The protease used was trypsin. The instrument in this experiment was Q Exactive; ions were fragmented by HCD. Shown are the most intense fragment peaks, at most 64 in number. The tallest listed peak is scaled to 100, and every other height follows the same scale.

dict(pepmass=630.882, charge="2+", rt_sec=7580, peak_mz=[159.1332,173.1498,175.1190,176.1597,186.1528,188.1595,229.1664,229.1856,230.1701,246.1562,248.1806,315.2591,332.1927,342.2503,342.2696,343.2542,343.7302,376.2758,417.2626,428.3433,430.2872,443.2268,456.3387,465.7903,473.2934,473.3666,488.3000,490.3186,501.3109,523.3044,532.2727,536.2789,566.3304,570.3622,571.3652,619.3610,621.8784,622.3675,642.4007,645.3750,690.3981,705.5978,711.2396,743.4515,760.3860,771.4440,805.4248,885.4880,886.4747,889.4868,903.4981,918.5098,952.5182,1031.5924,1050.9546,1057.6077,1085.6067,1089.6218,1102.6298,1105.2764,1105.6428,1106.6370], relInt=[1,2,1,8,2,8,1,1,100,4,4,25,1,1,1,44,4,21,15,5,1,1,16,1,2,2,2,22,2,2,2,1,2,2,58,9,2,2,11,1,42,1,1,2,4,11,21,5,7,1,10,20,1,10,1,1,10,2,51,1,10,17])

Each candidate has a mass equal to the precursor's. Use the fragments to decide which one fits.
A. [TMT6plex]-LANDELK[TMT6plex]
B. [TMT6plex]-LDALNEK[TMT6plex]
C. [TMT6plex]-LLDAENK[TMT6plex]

Selected: C, [TMT6plex]-LLDAENK[TMT6plex]. Matched b and y ions per candidate: 4 for A, 6 for B and 12 for C.

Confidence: very strong, 99%
Fragment ions: 230.1701: whole tag, 571.3652: b_3, 343.2542: b_1, 690.3981: y_4, 315.2591: a_1, 490.3186: y_2, 805.4248: y_5, 376.2758: y_1, 918.5098: y_6, 456.3387: b_2, 642.4007: b_4, 771.4440: b_5, 619.3610: y_3, 885.4880: b_6, 428.3433: a_2, 743.4515: a_5, 473.2934: y_2-17, 622.3675: p-17^2, 621.8784: p-18^2